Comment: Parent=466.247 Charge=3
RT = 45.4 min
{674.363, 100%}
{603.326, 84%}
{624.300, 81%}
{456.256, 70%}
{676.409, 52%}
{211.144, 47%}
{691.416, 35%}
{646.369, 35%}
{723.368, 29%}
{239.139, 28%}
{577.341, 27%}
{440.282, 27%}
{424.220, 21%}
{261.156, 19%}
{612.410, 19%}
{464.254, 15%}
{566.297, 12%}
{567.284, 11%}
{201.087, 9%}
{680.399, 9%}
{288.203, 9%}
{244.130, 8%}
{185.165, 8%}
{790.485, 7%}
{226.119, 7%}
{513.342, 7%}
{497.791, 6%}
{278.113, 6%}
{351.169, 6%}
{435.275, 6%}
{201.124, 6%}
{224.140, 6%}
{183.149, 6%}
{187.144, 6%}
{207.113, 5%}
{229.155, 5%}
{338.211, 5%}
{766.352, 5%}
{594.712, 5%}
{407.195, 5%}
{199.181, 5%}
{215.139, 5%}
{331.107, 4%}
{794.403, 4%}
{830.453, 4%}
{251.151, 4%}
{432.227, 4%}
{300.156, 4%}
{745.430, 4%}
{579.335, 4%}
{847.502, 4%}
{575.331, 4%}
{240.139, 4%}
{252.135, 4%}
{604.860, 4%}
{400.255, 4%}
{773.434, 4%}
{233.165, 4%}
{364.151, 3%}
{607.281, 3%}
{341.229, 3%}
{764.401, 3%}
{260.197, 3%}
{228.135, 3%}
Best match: RALDFAVGE[Methyl]YNK - 90%
Calculated mass: 1395.7147 Da; Backbone bonds with an ion: 8 of 11; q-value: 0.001; From protein: Cystatin-C (CST3, P01034); Observed mass: 1395.719 Da
Marked peaks: {"261.16": "y(2)+", "424.22": "y(3)+", "567.28": "y(4)+", "624.30": "y(5)+", "723.37": "y(6)+", "794.40": "y(7)+", "341.23": "b(3)+", "456.26": "b(4)+", "603.33": "b(5)+", "674.36": "b(6)+", "773.43": "b(7)+", "830.45": "b(8)+", "244.13": "y(2)-NH3+", "407.20": "y(3)-NH3+", "575.33": "a(5)+", "646.37": "a(6)+", "201.09": "internal GE[Methyl]", "228.14": "internal AVG", "278.11": "internal YN", "300.16": "internal ALD", "364.15": "internal GE[Methyl]Y"}

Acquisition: Source species: Homo sapiens. Conditions of this sample: health: colorectal cancer. The peptides come from proteins digested with trypsin. Instrument: Q Exactive (fragmentation by HCD).